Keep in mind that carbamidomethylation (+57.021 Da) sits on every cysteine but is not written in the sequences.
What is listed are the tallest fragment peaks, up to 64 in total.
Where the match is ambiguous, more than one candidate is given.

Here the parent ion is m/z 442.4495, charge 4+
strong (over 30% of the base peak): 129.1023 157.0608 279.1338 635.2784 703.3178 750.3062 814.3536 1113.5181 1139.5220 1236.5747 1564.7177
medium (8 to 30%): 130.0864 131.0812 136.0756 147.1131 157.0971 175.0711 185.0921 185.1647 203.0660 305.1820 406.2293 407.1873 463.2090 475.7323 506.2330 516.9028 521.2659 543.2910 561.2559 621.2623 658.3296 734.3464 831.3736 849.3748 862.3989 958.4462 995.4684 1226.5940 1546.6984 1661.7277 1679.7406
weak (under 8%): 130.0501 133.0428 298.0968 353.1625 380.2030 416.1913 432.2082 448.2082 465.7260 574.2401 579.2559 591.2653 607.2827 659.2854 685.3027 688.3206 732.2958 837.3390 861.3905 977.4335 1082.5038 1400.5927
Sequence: SDGRYEEVQCHTGTK - 99%
PTMs: only the fixed ones; Chemical formula: C71H111N23O28S; Monoisotopic mass: 1765.7690 Da; Mass error: -0.0 ppm; Explained intensity: 43%; Backbone bonds with an ion: 11 of 14
Assigned peaks:
y1-H2O: 129.1023
y1-NH3: 130.0864
imm. C(cam): 133.0428
imm. Y: 136.0756
y1: 147.1131
a2: 175.0711
b2: 203.0660
y3: 305.1820
y4: 406.2293
y7-H2O^2+: 407.1873
b4: 416.1913
y8^2+: 465.7260
internal GRYE: 506.2330
y5: 543.2910
b5: 579.2559
y6-H2O: 685.3027
y6: 703.3178
y7-NH3: 814.3536
y7: 831.3736
b7: 837.3390
y13-H2O: 1546.6984
y13: 1564.7177
y14-H2O: 1661.7277
y14: 1679.7406

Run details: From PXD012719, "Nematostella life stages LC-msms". The sample originates from Nematostella vectensis. Digestion protease: trypsin. The instrument in this experiment was Q Exactive. The peak lists were processed by MaxQuant, which moves fragments of known charge to their 1+ m/z.